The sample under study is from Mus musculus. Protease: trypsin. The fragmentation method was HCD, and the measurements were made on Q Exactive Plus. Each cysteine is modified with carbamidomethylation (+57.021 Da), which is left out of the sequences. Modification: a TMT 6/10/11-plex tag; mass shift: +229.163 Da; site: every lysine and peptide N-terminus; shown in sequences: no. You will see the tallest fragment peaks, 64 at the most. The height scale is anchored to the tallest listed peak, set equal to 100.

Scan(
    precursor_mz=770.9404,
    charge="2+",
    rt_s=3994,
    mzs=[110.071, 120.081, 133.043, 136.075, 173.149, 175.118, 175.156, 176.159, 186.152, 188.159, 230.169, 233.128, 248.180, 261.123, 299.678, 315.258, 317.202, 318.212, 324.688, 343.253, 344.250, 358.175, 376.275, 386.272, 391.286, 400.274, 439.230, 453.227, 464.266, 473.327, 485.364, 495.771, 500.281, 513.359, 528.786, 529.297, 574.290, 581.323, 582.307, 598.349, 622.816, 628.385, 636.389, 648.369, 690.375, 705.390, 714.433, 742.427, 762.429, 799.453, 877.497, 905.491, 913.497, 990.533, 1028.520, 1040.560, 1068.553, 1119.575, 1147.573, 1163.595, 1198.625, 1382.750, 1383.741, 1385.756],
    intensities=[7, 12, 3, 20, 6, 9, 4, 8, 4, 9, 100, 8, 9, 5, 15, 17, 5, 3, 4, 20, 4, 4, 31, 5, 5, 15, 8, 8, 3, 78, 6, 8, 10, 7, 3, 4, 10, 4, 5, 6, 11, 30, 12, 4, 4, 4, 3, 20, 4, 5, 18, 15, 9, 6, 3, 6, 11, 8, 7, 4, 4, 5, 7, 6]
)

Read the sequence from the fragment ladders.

Precursor m/z 770.9404, charge 2+, neutral mass 1539.866 Da.

With water plus a proton (19.018) as the starting point, the y ladder from the C-terminus reads:
y1 376.275: +357.257 = K(+229.16)
y2 473.327: +97.052 = P
y3 636.389: +163.062 = Y
y4 799.453: +163.064 = Y
y5 913.497: +114.044 = N
y6 1028.520: +115.023 = D
y8 1198.625: +170.105 = a gap that may be A + V, or G + L/I (this step gives no order)
Interval from the last y ion to the full peptide (MH+): 342.25 = L/I with the terminal +229.16

Start at 1.007 (a proton) and follow the b series from the N-terminus:
b1 343.253: +342.246 = L/I with the terminal +229.16
b2 400.274: +57.021 = G
b3 513.359: +113.085 = L/I
b4 628.385: +115.026 = D
b5 742.427: +114.042 = N
b6 905.491: +163.064 = Y
b7 1068.553: +163.062 = Y
Remaining mass between the last b ion and MH+ - H2O: 454.31 = a gap that may be K(+229.16) + P (this step gives no order)

The matched sequence, LGLDNYYPK, has a theoretical mass of 1539.870 Da. Note that the steps do not separate L from I.

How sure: 0.99
Assigned peaks: 136.075 imm(Y), 230.169 whole tag, 233.128 internal YP-CO, 261.123 internal YP, 315.258 a1, 343.253 b1, 376.275 y1, 400.274 b2, 473.327 y2, 485.364 a3, 513.359 b3, 628.385 b4, 636.389 y3, 714.433 a5, 742.427 b5, 762.429 precursor-NH3^2, 799.453 y4, 877.497 a6, 905.491 b6, 913.497 y5, 1028.520 y6, 1040.560 a7, 1068.553 b7, 1198.625 y8